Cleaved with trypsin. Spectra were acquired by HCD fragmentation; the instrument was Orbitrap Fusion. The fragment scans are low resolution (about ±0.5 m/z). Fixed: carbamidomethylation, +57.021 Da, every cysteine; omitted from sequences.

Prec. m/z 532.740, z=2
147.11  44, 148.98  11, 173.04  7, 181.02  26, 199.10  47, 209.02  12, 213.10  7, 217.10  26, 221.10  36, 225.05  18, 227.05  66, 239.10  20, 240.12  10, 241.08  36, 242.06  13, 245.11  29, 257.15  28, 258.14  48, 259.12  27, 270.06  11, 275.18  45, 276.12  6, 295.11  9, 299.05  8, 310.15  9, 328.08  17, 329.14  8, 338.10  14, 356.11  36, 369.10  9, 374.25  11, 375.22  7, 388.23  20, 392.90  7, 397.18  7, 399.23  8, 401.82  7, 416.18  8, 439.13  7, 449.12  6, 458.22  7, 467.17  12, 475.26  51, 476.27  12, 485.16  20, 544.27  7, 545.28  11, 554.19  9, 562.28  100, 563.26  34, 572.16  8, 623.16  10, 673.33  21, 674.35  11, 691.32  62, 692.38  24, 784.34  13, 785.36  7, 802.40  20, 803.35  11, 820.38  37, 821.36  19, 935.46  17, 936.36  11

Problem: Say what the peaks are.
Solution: [(147.11, "y1"), (275.18, "y2"), (388.23, "y3"), (475.26, "y4"), (562.28, "y5"), (691.32, "y6"), (820.38, "y7"), (935.46, "y8"), (245.11, "b2"), (257.15, "y2-H2O"), (258.14, "y2-NH3"), (458.22, "y4-NH3"), (544.27, "y5-H2O"), (545.28, "y5-NH3"), (673.33, "y6-H2O"), (802.40, "y7-H2O"), (401.82, "y7-H2O++"), (227.05, "b2-H2O"), (356.11, "b3-H2O"), (485.16, "b4-H2O"), (572.16, "b5-H2O"), (217.10, "a2"), (476.27, "y4 iso1"), (563.26, "y5 iso1"), (692.38, "y6 iso1"), (821.36, "y7 iso1"), (936.36, "y8 iso1")]

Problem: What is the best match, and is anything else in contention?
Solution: EDEESSIQK, probability 99%

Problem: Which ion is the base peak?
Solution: m/z 562.28 is due to y5, that is, the last 5 residues (SSIQK), charge 1+.

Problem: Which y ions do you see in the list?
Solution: y1, y2, y3, y4, y5, y6, y7 and y8.